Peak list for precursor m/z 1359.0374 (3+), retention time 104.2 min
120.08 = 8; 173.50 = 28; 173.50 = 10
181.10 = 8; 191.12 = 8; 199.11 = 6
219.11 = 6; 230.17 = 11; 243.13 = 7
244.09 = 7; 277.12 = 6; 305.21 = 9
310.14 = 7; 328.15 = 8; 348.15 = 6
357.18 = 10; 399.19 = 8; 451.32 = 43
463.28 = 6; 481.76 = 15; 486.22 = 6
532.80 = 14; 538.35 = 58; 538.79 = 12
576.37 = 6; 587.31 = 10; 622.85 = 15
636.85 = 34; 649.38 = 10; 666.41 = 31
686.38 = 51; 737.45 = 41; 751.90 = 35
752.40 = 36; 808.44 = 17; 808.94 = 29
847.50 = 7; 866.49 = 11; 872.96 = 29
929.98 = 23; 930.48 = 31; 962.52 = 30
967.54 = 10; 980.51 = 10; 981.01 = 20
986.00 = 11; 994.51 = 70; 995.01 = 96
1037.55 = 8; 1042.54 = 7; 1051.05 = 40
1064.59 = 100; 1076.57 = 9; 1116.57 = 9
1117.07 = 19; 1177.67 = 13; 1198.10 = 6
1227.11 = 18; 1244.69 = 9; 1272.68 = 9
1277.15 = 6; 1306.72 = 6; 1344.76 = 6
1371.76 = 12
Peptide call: [TMTpro]-SAIRDDNPVVMLENELMYGVAFELPTEAQSK[TMTpro], 99%
Modifications: a TMTpro tag on the N-terminus and a TMTpro tag on K31
Calculated monoisotopic mass: 4074.0939 Da
Share of listed intensity explained: 89%
Bonds covered: 25 of 30
Protein match: Pyruvate dehydrogenase E1 component subunit beta, mitochondrial (Pdhb, P49432)
Protein's organism: Rattus norvegicus
Fragment ions:
120.08 = 8 "imm. F"; 173.50 = 28 "?"; 173.50 = 10 "?"
181.10 = 8 "PT-H2O internal"; 191.12 = 8 "AF-CO internal"; 199.11 = 6 "PT internal"
219.11 = 6 "AF internal"; 230.17 = 11 "?"; 243.13 = 7 "LE internal"
244.09 = 7 "EN internal"; 277.12 = 6 "FE internal"; 305.21 = 9 "cleaved tag"
310.14 = 7 "PTE-H2O internal"; 328.15 = 8 "PTE internal"; 348.15 = 6 "AFE internal"
357.18 = 10 "LEN internal"; 399.19 = 8 "PTEA internal"; 451.32 = 43 "y1"
463.28 = 6 "b2"; 481.76 = 15 "b6++"; 486.22 = 6 "LENE internal"
532.80 = 14 "y7++"; 538.35 = 58 "y2"; 538.79 = 12 "b7++"
576.37 = 6 "b3"; 587.31 = 10 "b8++"; 622.85 = 15 "?"
636.85 = 34 "b9++"; 649.38 = 10 "y3-NH3"; 666.41 = 31 "y3"
686.38 = 51 "b10++"; 737.45 = 41 "y4"; 751.90 = 35 "b11++"
752.40 = 36 "b11++ isotope"; 808.44 = 17 "b12++"; 808.94 = 29 "b12++ isotope"
847.50 = 7 "b5"; 866.49 = 11 "y5"; 872.96 = 29 "b13++"
929.98 = 23 "b14++"; 930.48 = 31 "b14++ isotope"; 962.52 = 30 "b6"
967.54 = 10 "y6"; 980.51 = 10 "?"; 981.01 = 20 "?"
986.00 = 11 "b15-NH3++"; 994.51 = 70 "b15++"; 995.01 = 96 "b15++ isotope"
1037.55 = 8 "?"; 1042.54 = 7 "b16-NH3++"; 1051.05 = 40 "b16++"
1064.59 = 100 "y7"; 1076.57 = 9 "b7"; 1116.57 = 9 "b17++"
1117.07 = 19 "b17++ isotope"; 1177.67 = 13 "y8"; 1198.10 = 6 "b18++"
1227.11 = 18 "?"; 1244.69 = 9 "a9"; 1272.68 = 9 "b9"
1277.15 = 6 "?"; 1306.72 = 6 "y9"; 1344.76 = 6 "?"
1371.76 = 12 "b10"

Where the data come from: The biological material was derived from Rattus norvegicus. Sample details: material: whole brain. Proteins were digested with trypsin. Mass spectrometer Orbitrap Fusion, fragmentation HCD.